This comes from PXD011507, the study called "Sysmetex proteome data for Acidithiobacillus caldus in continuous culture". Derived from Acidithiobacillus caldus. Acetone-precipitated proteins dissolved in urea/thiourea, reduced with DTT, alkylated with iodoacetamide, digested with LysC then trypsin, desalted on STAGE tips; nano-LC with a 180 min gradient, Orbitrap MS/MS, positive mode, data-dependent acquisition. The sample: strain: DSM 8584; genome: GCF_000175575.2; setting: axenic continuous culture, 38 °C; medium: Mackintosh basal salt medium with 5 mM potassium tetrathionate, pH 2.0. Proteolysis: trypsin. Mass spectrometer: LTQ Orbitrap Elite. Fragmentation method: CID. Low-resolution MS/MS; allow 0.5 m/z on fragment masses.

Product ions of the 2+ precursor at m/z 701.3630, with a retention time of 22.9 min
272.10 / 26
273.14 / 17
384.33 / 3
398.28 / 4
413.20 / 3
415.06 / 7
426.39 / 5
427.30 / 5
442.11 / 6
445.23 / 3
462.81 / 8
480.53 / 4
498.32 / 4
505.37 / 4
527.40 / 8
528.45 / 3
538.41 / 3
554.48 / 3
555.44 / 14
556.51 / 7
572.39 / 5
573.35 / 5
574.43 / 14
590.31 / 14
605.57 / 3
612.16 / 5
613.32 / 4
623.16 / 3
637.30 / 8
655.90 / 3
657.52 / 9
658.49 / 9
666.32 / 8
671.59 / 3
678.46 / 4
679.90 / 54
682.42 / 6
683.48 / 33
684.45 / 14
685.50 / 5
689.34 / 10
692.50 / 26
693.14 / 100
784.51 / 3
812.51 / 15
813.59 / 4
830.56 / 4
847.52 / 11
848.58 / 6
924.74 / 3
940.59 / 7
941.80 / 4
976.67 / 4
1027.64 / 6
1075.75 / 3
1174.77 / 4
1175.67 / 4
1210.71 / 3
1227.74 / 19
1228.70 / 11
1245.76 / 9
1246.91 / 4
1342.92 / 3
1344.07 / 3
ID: RAVVEQEQSAER
Conf.: almost certain
Mods: none | Molecular formula: C56H96N20O22 | Explained intensity: 39% | Taxon: Acidithiobacillus caldus
Fragment assignments: 426.39 is b4, 445.23 is y4-NH3, 527.40 is a5, 538.41 is b5-NH3, 555.44 is b5, 556.51 is b5 isotope, 572.39 is y5-H2O, 590.31 is y5, 683.48 is b6, 684.45 is b6 isotope, 692.50 is parent-H2O++, 784.51 is a7, 812.51 is b7, 813.59 is b7 isotope, 830.56 is y7-NH3, 847.52 is y7, 848.58 is y7 isotope, 940.59 is b8, 976.67 is y8, 1027.64 is b9, 1174.77 is y10, 1175.67 is y10 isotope, 1210.71 is b11-NH3, 1227.74 is b11, 1245.76 is y11, 1246.91 is y11 isotope